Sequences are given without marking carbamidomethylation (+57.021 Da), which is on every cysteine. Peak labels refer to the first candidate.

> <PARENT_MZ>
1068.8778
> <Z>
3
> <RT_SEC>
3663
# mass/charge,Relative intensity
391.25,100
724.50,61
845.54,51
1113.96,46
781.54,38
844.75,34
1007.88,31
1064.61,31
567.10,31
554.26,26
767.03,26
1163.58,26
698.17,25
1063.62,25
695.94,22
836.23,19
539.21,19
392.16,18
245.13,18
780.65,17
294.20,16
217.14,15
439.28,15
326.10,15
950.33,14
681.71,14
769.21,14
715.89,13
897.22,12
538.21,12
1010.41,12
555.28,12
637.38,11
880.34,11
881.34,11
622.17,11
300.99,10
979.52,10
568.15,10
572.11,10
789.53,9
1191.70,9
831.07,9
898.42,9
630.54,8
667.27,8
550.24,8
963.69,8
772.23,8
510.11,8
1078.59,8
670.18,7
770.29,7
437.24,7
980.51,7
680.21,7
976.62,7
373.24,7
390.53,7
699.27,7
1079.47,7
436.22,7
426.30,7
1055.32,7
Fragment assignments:
294.20 y2 +FK
391.25 y3 +P
554.26 y4 +Y
667.27 y5 +L
781.54 y6 +N
979.52 y8 +VV
1078.59 y9 +V
1191.70 y10 +L
976.62 y17^2
300.99 b3 +GNE
567.10 b5 +EH
698.17 b6 +M
769.21 b7 +A
897.22 b8 +Q
1010.41 b9 +I
695.94 b12^2 +NEH
724.50 b13^2 +G
780.65 b14^2 +I
844.75 b15^2 +Q
950.33 b17^2 +PI
1007.88 b18^2 +D
1113.96 b20^2 +LV
373.24 y3-H2O
550.24 b5-NH3
680.21 b6-H2O
539.21 a5
670.18 a6
392.16 y3+i
555.28 y4+i
568.15 b5+i
699.27 b6+i
770.29 b7+i
980.51 y8+i
Best hit: GNEEHMAQINEHGIQPIDLVVVNLYPFK (almost certain, 99%)
Modified residues: none
Elemental formula: C144H222N38O43S
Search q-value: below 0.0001
Species: Bacillus subtilis
Observed mass: 3203.612 Da
Order taken from the database: G1-E3, E4-H5, N10-E11, P16-I17, F27-K28

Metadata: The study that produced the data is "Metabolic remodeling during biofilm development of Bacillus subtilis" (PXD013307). This one is from Bacillus subtilis subsp. subtilis NCIB 3610 = ATCC 6051 = DSM 10. Recorded for this sample: strain: NCIB 3610; material: pellicle biofilm cells; time: 32 h. Cleavage enzyme: trypsin. Peptides were fragmented with HCD. The fragment scans are low resolution (about ±0.5 m/z).